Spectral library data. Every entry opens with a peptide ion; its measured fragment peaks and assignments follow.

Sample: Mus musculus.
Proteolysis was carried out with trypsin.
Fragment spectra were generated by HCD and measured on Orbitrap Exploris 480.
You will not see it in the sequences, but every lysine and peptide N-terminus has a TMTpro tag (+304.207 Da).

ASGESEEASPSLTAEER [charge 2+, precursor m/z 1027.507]
173.151	102	?
175.120	425	y1
230.172	187	?
258.394	102	?
304.163	337	y2
305.217	139	cleaved tag
376.254	373	b1
377.418	98	?
451.323	123	?
463.287	197	b2
522.360	100	?
559.302	132	?
621.359	134	a4
649.352	235	b4
724.867	207	?
736.385	104	b5
865.428	210	b6
902.465	321	y8
989.494	169	y9
994.474	252	b7
1009.220	121	?
1013.001	105	?
1018.500	284	prec-H2O++
1060.534	309	y10
1065.513	248	b8
1152.543	120	b9
1153.549	131	b9 iso1
1189.580	204	y11
1318.620	104	y12
1405.654	236	y13
1591.722	214	y15
1678.757	303	y16
1749.799	128	?
1881.867	152	?
1891.871	159	?
1892.861	419	?
1893.867	548	?
1896.869	362	?
1897.881	531	?
1898.880	999	?
Probability: 0.99

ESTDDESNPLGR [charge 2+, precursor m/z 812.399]
175.120	371	y1
183.150	118	int(PL-CO)
211.146	74	int(PL)
230.172	149	?
232.142	127	y2
305.217	144	cleaved tag
382.248	111	?
406.263	76	a1
425.254	227	y4-NH3
434.259	243	b1
442.281	443	y4
539.296	140	y5-NH3
556.323	195	y5
643.357	420	y6
737.368	182	b4
754.390	82	y7-H2O
772.357	73	?
772.400	999	y7
803.391	123	prec-H2O++
852.397	299	b5
887.427	813	y8
981.439	168	b6
1002.453	84	y9
1068.470	97	b7
1103.503	71	y10
1182.516	366	b8
1190.536	400	y11
1394.625	96	?
1444.637	100	?
1445.633	259	?
1449.639	162	?
1452.648	120	?
1461.652	122	?
1462.653	820	?
1463.653	884	?
1466.660	629	?
1467.665	682	?
1468.669	865	?
1491.646	73	?
1495.658	73	?
Probability: 0.99

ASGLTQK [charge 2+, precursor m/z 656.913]
230.172	645	?
233.182	360	?
233.189	152	?
248.196	179	?
305.216	701	cleaved tag
348.259	184	a1
376.254	617	b1
388.291	280	?
451.323	898	y1
460.351	287	?
463.287	335	b2
464.355	363	?
515.354	142	?
520.308	305	b3
579.383	543	y2
587.859	278	?
596.741	141	?
602.864	140	?
605.399	194	a4
621.304	568	?
633.394	417	b4
680.431	210	y3
734.390	144	?
734.442	602	b5
791.412	172	?
850.535	234	y5
862.445	184	?
862.502	284	b6
880.517	190	?
937.570	444	y6
1083.652	144	?
1134.663	154	?
1150.689	336	?
1151.682	486	?
1152.688	841	?
1153.676	517	?
1155.696	660	?
1156.696	737	?
1157.700	999	?
1159.696	149	?
Probability: 0.99